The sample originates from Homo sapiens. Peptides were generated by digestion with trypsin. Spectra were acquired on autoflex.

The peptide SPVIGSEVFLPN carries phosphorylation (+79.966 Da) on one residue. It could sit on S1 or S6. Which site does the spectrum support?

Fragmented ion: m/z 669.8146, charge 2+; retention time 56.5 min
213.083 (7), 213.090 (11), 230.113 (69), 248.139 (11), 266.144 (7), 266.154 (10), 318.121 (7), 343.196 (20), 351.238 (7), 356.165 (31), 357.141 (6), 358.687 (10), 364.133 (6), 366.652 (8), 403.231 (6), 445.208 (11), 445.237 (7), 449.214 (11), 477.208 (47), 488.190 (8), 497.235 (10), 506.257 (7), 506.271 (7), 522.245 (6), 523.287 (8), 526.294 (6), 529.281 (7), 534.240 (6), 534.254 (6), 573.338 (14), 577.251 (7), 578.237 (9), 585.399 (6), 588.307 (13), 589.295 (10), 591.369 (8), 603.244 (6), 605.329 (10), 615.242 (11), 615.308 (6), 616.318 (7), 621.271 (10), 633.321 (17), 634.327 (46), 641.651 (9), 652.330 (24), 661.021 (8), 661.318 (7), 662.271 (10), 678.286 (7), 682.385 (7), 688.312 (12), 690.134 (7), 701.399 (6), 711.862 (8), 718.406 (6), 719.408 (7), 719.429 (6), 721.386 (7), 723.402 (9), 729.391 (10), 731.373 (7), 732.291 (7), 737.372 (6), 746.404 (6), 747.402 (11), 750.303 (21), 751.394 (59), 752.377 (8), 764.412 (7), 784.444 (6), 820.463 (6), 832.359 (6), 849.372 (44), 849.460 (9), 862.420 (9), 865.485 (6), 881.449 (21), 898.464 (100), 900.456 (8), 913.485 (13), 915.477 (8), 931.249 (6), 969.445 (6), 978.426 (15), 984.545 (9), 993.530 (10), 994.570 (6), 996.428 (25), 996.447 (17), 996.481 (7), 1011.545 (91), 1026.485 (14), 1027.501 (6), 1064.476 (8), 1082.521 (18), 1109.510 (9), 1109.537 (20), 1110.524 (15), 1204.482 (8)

S1 bears the modification, and the peptide is S(ph)PVIGSEVFLPN. The evidence from b_3 at 364.133, b_4 at 477.208 and y_8 at 862.420 fits S1 and not S6.

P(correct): 0.98
Interpreted peaks:
  898.464 b_9-H3PO4
  1011.545 b_10-H3PO4
  230.113 y_2
  751.394 b_8-H3PO4
  477.208 b_4
  849.372 b_8
  652.330 b_7-H3PO4
  750.303 b_7
  1109.537 b_10
  343.196 y_3
  996.447 b_9
  978.426 b_9-H2O
  213.090 y_2-NH3
  449.214 a_4
  266.154 b_3-H3PO4
  621.271 b_6
  862.420 y_8
  523.287 b_6-H3PO4
  661.318 p-NH3 2+
  732.291 b_7-H2O
  364.133 b_3
  534.240 b_5
  603.244 b_6-H2O